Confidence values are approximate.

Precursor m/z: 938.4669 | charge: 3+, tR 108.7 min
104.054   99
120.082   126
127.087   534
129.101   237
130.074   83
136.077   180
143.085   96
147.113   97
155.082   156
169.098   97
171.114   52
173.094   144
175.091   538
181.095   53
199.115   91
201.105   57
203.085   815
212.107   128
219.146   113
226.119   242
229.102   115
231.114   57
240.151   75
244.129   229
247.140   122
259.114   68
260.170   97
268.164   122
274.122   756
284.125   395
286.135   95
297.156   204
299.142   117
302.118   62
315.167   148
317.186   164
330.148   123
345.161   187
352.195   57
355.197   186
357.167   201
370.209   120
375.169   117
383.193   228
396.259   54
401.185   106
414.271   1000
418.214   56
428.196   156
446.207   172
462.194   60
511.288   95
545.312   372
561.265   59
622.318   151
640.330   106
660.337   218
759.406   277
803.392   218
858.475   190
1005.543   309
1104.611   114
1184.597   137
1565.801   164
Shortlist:
#1 AMAATPADVKEYPNSYVFVVDMPGLK (confidence 0.99)
Mods: none
Molecular formula: C128H197N29O38S2
Error: -1.0 ppm
Bond coverage: 13 of 25
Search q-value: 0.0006
Ions assigned:
ion	m/z
M immonium	104.05
F immonium	120.08
int(PG-CO)	127.09
y(1)-H2O+	129.10
Y immonium	136.08
y(1)+	147.11
int(PG)	155.08
int(PA)	169.10
int(GL)	171.11
a(2)+	175.09
int(MP-CO)	201.11
b(2)+	203.09
int(AAT-H2O)	226.12
int(MP)	229.10
int(AAT)	244.13
int(PGL)	268.16
b(3)+	274.12
int(PAD)	284.13
b(4)+	345.16
int(YPN)	375.17
int(PADV)	383.19
y(4)-H2O+	396.26
y(4)+	414.27
a(5)+	418.21
b(5)-H2O+	428.20
b(5)+	446.21
int(YPNS)	462.19
int(PADVK)	511.29
y(5)+	545.31
int(PNSYV)	561.27
int(PADVKE)	640.33
y(6)+	660.34
y(7)+	759.41
y(8)+	858.48
y(9)+	1005.54
y(10)+	1104.61
y(21)++	1184.60
y(14)+	1565.80

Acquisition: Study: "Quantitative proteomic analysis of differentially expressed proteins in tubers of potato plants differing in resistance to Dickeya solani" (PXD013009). Sampled organism(s): Solanum tuberosum. Sample conditions: material: tuber tissue. The protein sample was treated with trypsin for digestion. Instrument: Q Exactive.